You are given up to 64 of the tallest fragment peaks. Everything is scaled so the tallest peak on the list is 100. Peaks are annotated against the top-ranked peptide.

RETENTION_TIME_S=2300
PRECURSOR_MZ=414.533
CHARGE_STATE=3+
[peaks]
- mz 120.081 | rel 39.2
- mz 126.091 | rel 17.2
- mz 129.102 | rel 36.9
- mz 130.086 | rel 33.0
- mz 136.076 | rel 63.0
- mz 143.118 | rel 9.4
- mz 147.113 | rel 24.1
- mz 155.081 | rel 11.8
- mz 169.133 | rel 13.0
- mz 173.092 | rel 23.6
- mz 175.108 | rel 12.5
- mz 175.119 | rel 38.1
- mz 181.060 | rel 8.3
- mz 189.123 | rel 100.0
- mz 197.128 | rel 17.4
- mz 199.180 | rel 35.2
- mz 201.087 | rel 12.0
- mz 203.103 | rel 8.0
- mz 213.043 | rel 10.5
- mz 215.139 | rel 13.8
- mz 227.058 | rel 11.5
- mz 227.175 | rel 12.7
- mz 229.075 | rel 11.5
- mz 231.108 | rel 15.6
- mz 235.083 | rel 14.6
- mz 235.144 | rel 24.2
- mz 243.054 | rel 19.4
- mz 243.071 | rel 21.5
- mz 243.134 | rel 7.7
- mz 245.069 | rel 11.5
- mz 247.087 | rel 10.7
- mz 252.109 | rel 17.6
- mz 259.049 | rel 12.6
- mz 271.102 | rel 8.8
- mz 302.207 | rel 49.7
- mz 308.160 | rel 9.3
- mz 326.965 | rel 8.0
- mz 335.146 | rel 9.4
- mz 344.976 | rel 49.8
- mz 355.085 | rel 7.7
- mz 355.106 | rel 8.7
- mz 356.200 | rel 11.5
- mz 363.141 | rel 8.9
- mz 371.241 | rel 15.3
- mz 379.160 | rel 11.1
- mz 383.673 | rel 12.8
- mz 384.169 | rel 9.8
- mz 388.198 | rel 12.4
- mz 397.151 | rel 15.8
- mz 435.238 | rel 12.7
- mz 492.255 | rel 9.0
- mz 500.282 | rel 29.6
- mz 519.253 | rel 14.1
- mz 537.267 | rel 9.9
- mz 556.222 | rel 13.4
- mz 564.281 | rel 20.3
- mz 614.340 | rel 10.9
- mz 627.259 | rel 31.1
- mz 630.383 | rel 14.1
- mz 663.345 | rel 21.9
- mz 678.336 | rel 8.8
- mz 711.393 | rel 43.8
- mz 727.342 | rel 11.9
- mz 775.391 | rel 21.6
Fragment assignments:
| m/z | ion |
|---|---|
| 175.12 | y1 |
| 356.20 | y6-CH4SO^2 |
| 371.24 | y3-CH4SO |
| 388.20 | y6^2 |
| 435.24 | y3 |
| 614.34 | y5-CH4SO |
| 678.34 | y5 |
| 711.39 | y6-CH4SO |
| 775.39 | y6 |
Best match: SQNHPGWLM[+15.9949]R
Reliability: 90%
Modified residues: oxidation on M9
Formula: C53H80N18O15S
Calculated mass: 1240.5771 Da
Backbone bonds with an ion: 4 of 9
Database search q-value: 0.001
Protein: Insulin receptor (INSR, P06213)
Organism: Homo sapiens
Order not shown by the fragments: S1-H4, G6-W7, L8-M9

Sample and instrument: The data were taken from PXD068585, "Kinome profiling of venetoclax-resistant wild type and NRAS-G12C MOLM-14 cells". Species of origin: Homo sapiens. Experimental condition: strain: MOLM-14; material: cells; genotype: NRAS G12C; extract: multiplexed kinase inhibitor bead enrichment. Proteolysis was carried out with trypsin. Instrument = Q Exactive HF; fragmentation = HCD.